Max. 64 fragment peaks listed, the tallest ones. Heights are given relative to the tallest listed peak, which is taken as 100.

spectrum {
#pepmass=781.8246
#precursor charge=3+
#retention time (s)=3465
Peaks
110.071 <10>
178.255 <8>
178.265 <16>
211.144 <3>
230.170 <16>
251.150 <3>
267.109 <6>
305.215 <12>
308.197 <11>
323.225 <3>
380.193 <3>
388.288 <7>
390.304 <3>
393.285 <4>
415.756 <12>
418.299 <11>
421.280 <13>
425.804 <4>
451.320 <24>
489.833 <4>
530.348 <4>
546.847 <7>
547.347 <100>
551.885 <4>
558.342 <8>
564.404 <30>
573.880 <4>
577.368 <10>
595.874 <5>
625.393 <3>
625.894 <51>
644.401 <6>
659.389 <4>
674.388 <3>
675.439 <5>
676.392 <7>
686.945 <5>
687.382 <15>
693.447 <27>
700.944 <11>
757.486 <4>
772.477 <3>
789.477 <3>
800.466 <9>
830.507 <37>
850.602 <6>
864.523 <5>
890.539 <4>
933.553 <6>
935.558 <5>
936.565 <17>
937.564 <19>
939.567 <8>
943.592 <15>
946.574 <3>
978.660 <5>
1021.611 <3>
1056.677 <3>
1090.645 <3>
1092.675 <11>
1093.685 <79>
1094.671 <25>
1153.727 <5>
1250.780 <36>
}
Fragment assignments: 451.320 = y1 +K(tmtpro), 564.404 = y2 +L, 693.447 = y3 +E, 830.507 = y4 +H, 415.756 = y4^2, 943.592 = y5 +I, 1056.677 = y6 +I, 1153.727 = y7 +P, 577.368 = y7^2, 1250.780 = y8 +P, 625.894 = y8^2, 418.299 = b1 +(tmtpro)-L, 850.602 = b2 +K(tmtpro), 425.804 = b2^2, 978.660 = b3 +Q, 489.833 = b3^2, 1093.685 = b4 +D, 547.347 = b4^2, 595.874 = b5^2 +P, 644.401 = b6^2 +P, 700.944 = b7^2 +I, 757.486 = b8^2 +I, 890.539 = b10^2 +HE, 675.439 = y3-H2O, 390.304 = a1, 211.144 = internal PI, 251.150 = internal IH, 267.109 = internal HE, 308.197 = internal PPI, 380.193 = internal IHE, 421.280 = internal PPII, 558.342 = internal PPIIH, 676.392 = internal K(tmtpro)QD, 687.382 = internal PPIIHE, 110.071 = imm(H), 305.215 = whole tag
Potential peptides: {"(tmtpro)-LK(tmtpro)QDPPIIHELK(tmtpro)": 0.99}
Modifications: a TMTpro tag on the N-terminus, a TMTpro tag on K2 and a TMTpro tag on K12 | Intensity explained: 74% | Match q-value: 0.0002 | Protein's organism: Mus musculus | Order not fixed by the main ion series: none

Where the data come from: The sample was prepared from Mus musculus. Sample conditions: material: heart. Proteolysis was carried out with trypsin. Fragmentation by HCD; spectra measured on Orbitrap Fusion Lumos.